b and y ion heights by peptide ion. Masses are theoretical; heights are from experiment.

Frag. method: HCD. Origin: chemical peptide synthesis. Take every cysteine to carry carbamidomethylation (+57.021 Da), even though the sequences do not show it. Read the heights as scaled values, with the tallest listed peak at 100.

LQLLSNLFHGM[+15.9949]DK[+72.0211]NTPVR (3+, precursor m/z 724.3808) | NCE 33
175.119 (29%) y1
242.150 (100%) b2
355.234 (21%) b3
371.240 (10%) y3
621.798 (15%) y10++
693.348 (12%) b12++
751.875 (10%) y12++
786.447 (19%) y6
808.896 (8%) y13++
852.412 (19%) y14++
908.954 (16%) y15++
965.496 (15%) y16++
1105.531 (27%) y9
1242.590 (18%) y10

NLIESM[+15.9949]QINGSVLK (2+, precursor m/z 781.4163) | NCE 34
147.113 (43%) y1
228.134 (100%) b2
260.197 (25%) y2
341.218 (45%) b3
503.319 (20%) y5
617.362 (27%) y6
730.446 (11%) y7
1092.572 (27%) y10
1221.614 (16%) y11

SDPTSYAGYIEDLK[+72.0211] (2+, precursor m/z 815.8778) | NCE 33
203.066 (13%) b2
576.288 (36%) y4
651.262 (12%) b6
689.372 (18%) y5
714.848 (15%) y12++
852.435 (17%) y6
909.456 (100%) y7
980.494 (92%) y8
1143.557 (64%) y9
1230.589 (88%) y10
1331.637 (54%) y11